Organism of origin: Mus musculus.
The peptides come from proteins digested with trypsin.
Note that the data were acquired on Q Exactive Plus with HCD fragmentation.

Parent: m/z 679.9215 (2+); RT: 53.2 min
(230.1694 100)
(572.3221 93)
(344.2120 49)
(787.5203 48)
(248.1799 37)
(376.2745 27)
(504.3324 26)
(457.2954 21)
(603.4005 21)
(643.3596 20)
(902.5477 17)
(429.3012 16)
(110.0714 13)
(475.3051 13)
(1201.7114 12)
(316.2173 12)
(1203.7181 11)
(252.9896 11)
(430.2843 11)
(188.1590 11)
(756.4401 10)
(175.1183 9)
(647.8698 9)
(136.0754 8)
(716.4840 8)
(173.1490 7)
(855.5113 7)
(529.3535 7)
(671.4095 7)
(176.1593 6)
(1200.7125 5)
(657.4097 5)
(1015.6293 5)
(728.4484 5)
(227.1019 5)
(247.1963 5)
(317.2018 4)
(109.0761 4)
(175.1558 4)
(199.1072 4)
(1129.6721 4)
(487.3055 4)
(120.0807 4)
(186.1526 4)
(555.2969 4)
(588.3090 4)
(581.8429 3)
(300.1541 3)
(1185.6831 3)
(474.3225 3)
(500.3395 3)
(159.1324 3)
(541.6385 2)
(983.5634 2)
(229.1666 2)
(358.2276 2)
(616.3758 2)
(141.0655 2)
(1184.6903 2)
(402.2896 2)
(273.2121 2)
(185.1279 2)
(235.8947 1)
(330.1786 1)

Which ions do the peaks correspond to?
AI internal = 185.1279, whole tag = 230.1694, LN[Deamidated]A internal = 300.1541, a1 = 316.2173, b1 = 344.2120, y1 = 376.2745, a2 = 429.3012, b2 = 457.2954, y2-17 = 487.3055, y2 = 504.3324, b3-17 = 555.2969, b3 = 572.3221, y3 = 603.4005, b4 = 643.3596, precursor-17^2 = 671.4095, y4 = 716.4840, a5 = 728.4484, b5 = 756.4401, y5 = 787.5203, b6 = 855.5113, y6 = 902.5477, b7 = 983.5634, y7 = 1015.6293

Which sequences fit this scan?
1. [TMT6plex]-NLN[Deamidated]AIVQK[TMT6plex] | very strong

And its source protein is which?
Coronin-1A (Coro1a, O89053), residues 439 to 446.

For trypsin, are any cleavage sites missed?
Missed cleavages: none.

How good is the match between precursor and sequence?
The mass error is -3.7 ppm, as the calculated m/z is 679.9240.